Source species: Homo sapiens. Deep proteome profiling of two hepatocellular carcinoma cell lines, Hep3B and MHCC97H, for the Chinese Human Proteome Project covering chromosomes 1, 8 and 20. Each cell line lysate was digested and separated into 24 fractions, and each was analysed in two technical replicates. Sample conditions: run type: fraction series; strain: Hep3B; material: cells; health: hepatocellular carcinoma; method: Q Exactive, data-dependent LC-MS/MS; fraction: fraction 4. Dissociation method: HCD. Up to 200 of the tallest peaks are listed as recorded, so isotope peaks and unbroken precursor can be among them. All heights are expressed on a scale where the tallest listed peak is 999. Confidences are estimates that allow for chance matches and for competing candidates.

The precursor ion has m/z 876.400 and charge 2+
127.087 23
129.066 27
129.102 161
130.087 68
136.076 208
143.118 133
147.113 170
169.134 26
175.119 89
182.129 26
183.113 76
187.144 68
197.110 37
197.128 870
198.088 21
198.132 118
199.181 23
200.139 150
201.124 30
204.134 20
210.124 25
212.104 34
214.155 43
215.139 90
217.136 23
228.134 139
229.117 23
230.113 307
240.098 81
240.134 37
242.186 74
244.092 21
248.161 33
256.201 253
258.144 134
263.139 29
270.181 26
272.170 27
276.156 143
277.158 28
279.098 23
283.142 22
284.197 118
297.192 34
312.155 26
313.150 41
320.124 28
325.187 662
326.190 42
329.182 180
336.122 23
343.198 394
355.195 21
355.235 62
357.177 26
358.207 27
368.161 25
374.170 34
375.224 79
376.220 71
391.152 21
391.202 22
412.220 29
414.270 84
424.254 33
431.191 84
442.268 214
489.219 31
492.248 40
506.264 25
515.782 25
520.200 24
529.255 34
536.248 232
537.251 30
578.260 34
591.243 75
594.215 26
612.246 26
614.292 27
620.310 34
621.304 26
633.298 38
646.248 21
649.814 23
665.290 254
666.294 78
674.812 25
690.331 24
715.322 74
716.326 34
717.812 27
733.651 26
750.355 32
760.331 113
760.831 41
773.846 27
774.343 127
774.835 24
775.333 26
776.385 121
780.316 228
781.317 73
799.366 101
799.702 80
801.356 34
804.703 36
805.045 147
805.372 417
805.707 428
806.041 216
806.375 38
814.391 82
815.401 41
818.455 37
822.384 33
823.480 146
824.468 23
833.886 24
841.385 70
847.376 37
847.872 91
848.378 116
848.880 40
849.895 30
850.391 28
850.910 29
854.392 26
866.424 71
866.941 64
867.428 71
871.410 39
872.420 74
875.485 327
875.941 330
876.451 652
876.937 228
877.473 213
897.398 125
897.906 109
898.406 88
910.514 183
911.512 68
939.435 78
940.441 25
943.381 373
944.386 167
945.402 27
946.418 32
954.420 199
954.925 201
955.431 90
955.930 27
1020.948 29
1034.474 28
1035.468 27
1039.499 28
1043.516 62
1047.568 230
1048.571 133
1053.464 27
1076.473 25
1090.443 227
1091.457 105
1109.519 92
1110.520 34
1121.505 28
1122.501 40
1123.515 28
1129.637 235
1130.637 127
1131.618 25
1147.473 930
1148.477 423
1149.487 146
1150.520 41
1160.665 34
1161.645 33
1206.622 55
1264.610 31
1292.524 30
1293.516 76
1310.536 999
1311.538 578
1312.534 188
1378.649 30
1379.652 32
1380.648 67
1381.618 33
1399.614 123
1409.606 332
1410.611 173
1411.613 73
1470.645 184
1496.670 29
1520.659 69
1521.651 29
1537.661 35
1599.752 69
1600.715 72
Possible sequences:
1. ITQVYGFYDEC[Carbamidomethyl]QTK 99%
Modified residues: carbamidomethylation on C11 | Chemical formula: C78H114N18O26S | Theoretical neutral mass: 1750.7872 Da | Backbone bonds with an ion: 12 of 13 | Protein: Serine/threonine-protein phosphatase 6 catalytic subunit (PPP6C, O00743) | Residues: 119-132 | Species: Homo sapiens | Neutral mass: 1750.785 Da | Order not shown by the fragments: I1-T2
Fragment assignments: 129.102 [y1-18], 130.087 [y1-17], 136.076 [imm Y], 147.113 [y1], 187.144 [a2], 197.128 [b2-18], 198.132 [b2-18 13C], 200.139 [QV-28 internal], 212.104 [TQ-18 internal], 215.139 [b2], 228.134 [QV internal], 230.113 [TQ internal], 248.161 [y2], 263.139 [VY internal], 279.098 [YD internal], 325.187 [b3-18], 326.190 [b3-18 13C], 329.182 [TQV internal], 343.198 [b3], 358.207 [y3-18], 368.161 [YGF internal], 376.220 [y3], 414.270 [a4], 424.254 [b4-18], 442.268 [b4], 492.248 [TQVY internal], 536.248 [y4], 537.251 [y4 13C], 665.290 [y5], 666.294 [y5 13C], 760.331 [y12-18^2+], 760.831 [y12-18^2+ 13C], 780.316 [y6], 781.317 [y6 13C], 943.381 [y7], 944.386 [y7 13C], 1090.443 [y8], 1147.473 [y9], 1148.477 [y9 13C], 1149.487 [y9 13C2], 1292.524 [y10-18], 1293.516 [y10-17], 1310.536 [y10], 1311.538 [y10 13C], 1312.534 [y10 13C2], 1409.606 [y11], 1410.611 [y11 13C], 1411.613 [y11 13C2], 1537.661 [y12]